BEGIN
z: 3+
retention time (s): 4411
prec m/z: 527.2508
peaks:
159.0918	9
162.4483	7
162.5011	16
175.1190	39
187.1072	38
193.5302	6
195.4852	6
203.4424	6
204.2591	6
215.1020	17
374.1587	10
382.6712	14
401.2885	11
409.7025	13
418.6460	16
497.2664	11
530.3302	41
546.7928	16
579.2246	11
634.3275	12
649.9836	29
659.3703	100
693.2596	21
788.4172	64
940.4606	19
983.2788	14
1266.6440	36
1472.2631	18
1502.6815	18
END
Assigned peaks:
* 175.1190 = y1+
* 401.2885 = y3+
* 530.3302 = y4+
* 659.3703 = y5+
* 788.4172 = y6+
* 579.2246 = b5+
* 693.2596 = b6+
ID: AKS[Phospho]PDNVEEELLR [0.99]
Modified residues: phosphorylation on S3 | Monoisotopic mass: 1578.7291 Da | Bond coverage: 7 of 12

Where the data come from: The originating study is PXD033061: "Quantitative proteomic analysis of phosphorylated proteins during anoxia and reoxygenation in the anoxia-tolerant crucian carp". The biological material was derived from Carassius carassius. Brain tissue lysed, acetone-precipitated, reduced, alkylated and trypsin-digested; phosphopeptides enriched on TiO2; nano-LC C18 50 cm, 180 min gradient; Q Exactive data-dependent top-10 HCD, label-free quantitation. Sample conditions: material: brain; extract: phosphopeptides (TiO2 enrichment). Cleavage enzyme: trypsin. Analysis was carried out on Q Exactive.